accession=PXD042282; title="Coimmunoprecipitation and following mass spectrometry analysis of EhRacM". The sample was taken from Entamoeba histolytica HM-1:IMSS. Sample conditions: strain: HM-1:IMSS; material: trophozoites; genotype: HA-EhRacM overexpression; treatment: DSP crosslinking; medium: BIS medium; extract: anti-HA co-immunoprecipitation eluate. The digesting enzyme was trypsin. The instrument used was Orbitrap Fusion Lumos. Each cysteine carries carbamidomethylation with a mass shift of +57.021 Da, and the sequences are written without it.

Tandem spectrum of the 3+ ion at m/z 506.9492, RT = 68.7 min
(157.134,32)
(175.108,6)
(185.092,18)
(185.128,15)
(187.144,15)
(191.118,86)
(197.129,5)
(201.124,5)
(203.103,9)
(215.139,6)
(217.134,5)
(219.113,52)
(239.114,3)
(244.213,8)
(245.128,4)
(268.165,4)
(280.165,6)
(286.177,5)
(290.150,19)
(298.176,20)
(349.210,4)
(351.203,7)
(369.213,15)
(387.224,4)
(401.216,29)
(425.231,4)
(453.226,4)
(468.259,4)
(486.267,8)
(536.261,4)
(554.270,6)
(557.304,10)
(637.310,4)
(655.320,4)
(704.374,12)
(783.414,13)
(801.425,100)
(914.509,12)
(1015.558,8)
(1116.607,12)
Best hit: AFAITTLPFAHTTK (confidence 99%)
Mods: none; Chemical formula: C72H111N17O19; Mass error: +1.0 ppm; Explained intensity: 87%; Backbone bonds with an ion: 10 of 13; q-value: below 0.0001; From protein: Uncharacterized protein (EHI_012340, C4LTM7); Location: 280-293; Taxon: Entamoeba histolytica; Measured neutral mass: 1517.826 Da
Identified fragments:
- 349.210: y3
- 175.108: y3^2
- 486.267: y4
- 557.304: y5
- 704.374: y6
- 801.425: y7
- 401.216: y7^2
- 914.509: y8
- 1015.558: y9
- 1116.607: y10
- 219.113: b2
- 290.150: b3
- 468.259: y4-H2O
- 783.414: y7-H2O
- 191.118: a2
- 157.134: int(AI-CO)
- 185.092: int(TT-H2O)
- 185.128: int(AI)
- 187.144: int(IT-CO)
- 197.129: int(IT-H2O)
- 203.103: int(TT)
- 215.139: int(IT)
- 217.134: int(PF-CO)
- 239.114: int(HT)
- 245.128: int(PF)
- 268.165: int(AIT-H2O)
- 286.177: int(AIT)
- 387.224: int(AITT)
- 453.226: int(PFAH)
- 554.270: int(PFAHT)
- 655.320: int(PFAHTT)